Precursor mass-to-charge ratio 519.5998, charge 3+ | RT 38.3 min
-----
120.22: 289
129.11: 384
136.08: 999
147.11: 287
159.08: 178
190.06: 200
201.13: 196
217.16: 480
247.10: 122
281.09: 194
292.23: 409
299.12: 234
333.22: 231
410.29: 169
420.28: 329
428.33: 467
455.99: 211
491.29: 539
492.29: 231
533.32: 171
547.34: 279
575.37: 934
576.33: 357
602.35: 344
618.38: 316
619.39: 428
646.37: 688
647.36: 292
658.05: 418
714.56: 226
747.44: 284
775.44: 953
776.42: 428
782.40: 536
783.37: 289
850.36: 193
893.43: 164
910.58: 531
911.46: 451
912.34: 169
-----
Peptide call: RLGTFAEYQASWK 0.99
Elemental formula: C72H105N19O20 | Monoisotopic mass: 1555.7783 Da | Precursor error: -0.5 ppm | Matched intensity: 67% | Cleavages seen: 9 of 12
Identified fragments:
ion	m/z
Y immonium	136.08
b7	775.44
b5	575.37
b6	646.37
y4	491.29
y6	782.40
b4	428.33
y5	619.39
b7 M+1	776.42
a1 or y1-H2O	129.11
b5 M+1	576.33
y5-NH3	602.35
y3	420.28
b6 M+1	647.36
F immonium	120.22
y6 M+1	783.37
y1	147.11
a5	547.34
y2	333.22
y4 M+1	492.29
W immonium	159.08
b4-H2O	410.29
y7-H2O	893.43

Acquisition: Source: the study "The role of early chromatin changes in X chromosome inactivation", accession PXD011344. Origin (species): Mus musculus. The sample was digested using trypsin. Instrument and fragmentation method: Orbitrap Fusion, HCD. Fragment masses are of low resolution, good to about 0.5 m/z.